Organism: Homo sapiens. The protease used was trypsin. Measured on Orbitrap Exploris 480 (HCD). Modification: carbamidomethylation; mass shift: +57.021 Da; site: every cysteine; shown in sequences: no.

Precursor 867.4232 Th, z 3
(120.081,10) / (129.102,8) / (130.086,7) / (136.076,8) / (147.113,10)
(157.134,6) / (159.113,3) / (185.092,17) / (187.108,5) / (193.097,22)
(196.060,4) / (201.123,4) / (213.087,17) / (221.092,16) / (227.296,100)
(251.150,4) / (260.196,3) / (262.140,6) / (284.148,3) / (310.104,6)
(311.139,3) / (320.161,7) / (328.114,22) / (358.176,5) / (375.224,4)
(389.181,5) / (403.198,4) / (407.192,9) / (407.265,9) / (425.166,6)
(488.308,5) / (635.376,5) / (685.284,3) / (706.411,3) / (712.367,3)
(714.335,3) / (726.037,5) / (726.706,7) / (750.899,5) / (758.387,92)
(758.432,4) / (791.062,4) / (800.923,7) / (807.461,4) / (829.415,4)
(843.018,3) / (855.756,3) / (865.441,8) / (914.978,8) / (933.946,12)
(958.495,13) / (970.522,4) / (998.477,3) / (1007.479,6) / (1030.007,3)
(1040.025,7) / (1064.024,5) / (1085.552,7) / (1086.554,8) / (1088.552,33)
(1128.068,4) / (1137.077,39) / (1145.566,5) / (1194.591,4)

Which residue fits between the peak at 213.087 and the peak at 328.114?
Gap: 115.027 | Match: aspartate (D) | Residue mass: 115.027

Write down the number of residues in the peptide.
The peptide is 22 residues long.

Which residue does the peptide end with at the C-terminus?
Lysine, written K.

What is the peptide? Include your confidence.
DPDPPYSVETPYGYRLDLDFLK
P(correct): 99%

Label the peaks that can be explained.
y1+ +K at 147.113, y2+ +L at 260.196, y3+ +F at 407.265, y5+ +LD at 635.376, y13++ at 800.923, y14++ +E at 865.441, y15++ +V at 914.978, y16++ +S at 958.495, y17++ +Y at 1040.025, y18++ +P at 1088.552, y19++ +P at 1137.077, y19+++ at 758.387, y20++ +D at 1194.591, b2+ +DP at 213.087, b3+ +D at 328.114, b4+ +P at 425.166, b6+ +PY at 685.284, y1-H2O+ at 129.102, y1-NH3+ at 130.086, y19-H2O++ at 1128.068, b3-H2O+ at 310.104, a2+ at 185.092, int. PPY at 358.176, int. PDPP at 407.192, immonium F at 120.081, immonium Y at 136.076